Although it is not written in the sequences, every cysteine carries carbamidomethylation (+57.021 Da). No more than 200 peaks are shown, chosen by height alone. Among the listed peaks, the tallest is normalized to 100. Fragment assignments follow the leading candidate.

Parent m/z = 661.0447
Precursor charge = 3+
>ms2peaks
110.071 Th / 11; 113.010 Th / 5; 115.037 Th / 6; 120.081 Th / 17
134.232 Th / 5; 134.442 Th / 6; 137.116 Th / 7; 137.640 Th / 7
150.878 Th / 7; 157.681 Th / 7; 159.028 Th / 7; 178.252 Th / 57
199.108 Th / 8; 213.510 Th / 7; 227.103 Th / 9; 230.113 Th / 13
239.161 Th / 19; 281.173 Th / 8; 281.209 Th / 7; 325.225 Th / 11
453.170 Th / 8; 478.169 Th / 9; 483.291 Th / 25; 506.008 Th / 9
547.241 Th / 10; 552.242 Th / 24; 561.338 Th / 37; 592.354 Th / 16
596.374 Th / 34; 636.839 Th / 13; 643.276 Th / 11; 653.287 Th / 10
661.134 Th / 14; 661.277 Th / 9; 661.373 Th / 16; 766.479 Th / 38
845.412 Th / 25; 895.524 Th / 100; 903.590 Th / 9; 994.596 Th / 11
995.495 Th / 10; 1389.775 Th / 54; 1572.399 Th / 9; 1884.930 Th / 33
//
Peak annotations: 483.291 is y4, 596.374 is y5 +L, 766.479 is y7 +GL, 895.524 is y8 +E, 994.596 is y9 +V, 1389.775 is y13, 592.354 is b5, 636.839 is b12++
Peptide: VLK[+8.0142]DQPPNSVEGLLNALR[+10.0083], probability 90%
Precursor error: -0.0 ppm; Share of listed intensity explained: 38%; Cleavages seen: 7 of 17; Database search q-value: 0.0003; Protein match: CYFIP-related Rac1 interactor B (CYRIB, Q9NUQ9)

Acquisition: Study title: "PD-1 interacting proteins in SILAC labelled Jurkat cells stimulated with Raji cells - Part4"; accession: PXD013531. Derived from Homo sapiens. Proteins were digested with trypsin. The mass spectrometer used for acquisition was Orbitrap Fusion Lumos. Charge deconvolution was applied to those fragments whose charge was readable.